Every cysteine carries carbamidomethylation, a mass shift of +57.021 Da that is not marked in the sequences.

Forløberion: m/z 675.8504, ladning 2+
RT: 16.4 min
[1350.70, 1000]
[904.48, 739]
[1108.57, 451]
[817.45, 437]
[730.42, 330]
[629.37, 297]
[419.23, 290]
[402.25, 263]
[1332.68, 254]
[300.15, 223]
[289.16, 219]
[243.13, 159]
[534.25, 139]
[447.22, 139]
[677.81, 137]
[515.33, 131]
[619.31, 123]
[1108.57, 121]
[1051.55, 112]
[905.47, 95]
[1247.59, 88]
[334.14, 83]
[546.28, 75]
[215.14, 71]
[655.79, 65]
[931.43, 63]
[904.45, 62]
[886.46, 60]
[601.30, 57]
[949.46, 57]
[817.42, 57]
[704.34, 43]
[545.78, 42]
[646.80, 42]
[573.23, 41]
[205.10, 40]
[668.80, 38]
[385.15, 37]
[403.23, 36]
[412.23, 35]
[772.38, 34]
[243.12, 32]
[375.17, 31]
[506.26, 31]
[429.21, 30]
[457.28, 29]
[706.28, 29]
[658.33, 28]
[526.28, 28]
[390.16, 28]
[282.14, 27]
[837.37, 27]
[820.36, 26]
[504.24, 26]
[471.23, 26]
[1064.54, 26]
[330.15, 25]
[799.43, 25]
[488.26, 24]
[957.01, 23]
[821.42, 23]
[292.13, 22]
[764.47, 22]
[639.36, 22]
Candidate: LEGFSSTNIINR 99%
Modified residues: none | Calculated monoisotopic mass: 1349.6939 Da | Matched intensity: 74% | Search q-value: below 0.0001 | Protein: Bifunctional protein HldE (hldE, B2UNE1) | Protein's organism: Akkermansia muciniphila | Observed mass: 1349.686 Da | Order not fixed by the main ion series: N11-R12
Peaks accounted for:
1350.70  precursor
904.48  y8
1108.57  y10
817.45  y7
730.42  y6
629.37  y5
419.23  a4
402.25  y3
300.15  b3
289.16  y2
243.13  b2
534.25  b5
447.22  b4
515.33  y4
619.31  y11++
1051.55  y9
334.14  int. EGF
215.14  a2
949.46  b9
545.78  y10-H2O++
506.26  a5
429.21  b4-H2O
526.28  y9++
390.16  int. SSTN
282.14  b3-H2O
799.43  y7-H2O
292.13  int. GFS

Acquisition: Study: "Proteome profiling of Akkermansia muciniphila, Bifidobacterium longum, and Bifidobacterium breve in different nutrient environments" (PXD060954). Organism of origin: Akkermansia muciniphila ATCC BAA-835. Sample details: strain: ATCC BAA-835; treatment: monoculture; medium: BHI base medium; material: cell pellet; time: 24 h. The sample was digested using trypsin. Acquisition instrument: timsTOF Pro.